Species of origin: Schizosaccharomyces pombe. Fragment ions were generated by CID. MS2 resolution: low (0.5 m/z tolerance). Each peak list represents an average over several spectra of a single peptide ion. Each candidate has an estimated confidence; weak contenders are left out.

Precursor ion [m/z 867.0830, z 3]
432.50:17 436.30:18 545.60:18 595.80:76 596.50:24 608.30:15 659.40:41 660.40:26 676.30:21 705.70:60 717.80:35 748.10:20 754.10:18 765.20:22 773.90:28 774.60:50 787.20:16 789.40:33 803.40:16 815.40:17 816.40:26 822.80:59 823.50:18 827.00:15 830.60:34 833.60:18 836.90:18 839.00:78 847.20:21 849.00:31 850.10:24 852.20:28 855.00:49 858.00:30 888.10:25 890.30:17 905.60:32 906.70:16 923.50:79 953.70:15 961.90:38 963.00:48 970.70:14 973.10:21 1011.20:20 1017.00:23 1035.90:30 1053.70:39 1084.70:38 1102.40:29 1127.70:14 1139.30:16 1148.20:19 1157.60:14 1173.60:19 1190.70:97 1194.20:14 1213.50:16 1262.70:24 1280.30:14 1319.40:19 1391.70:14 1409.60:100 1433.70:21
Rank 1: VNDM[Oxidation]AELTYLNEPAVTYNLEQR
Certainty: 99%
Modifications: oxidation on M4; Chemical formula: C112H175N29O40S; Monoisotopic mass: 2598.2272 Da; Bonds covered: 9 of 21; Source protein: Myosin type-2 heavy chain 1 (myo2, Q9USI6); Position in protein: 79-100; Order taken from the database: V1-E6, L7-T8, N11-E12, A14-V15, T16-Y17, N18-L19, E20-R22
Matched peaks: 659.40 -> y5; 923.50 -> y7 +TY; 1190.70 -> y10 +PAV; 1433.70 -> y12 +NE; 717.80 -> y12 2+; 773.90 -> y13 2+ +L; 676.30 -> b6; 890.30 -> b8 +LT; 1409.60 -> b12; 705.70 -> b12 2+; 754.10 -> b13 2+ +P; 839.00 -> b15 2+ +AV; 1084.70 -> b19 2+; 1173.60 -> y10-NH3; 953.70 -> y16-H2O 2+; 1391.70 -> b12-H2O; 789.40 -> b7 or b14 2+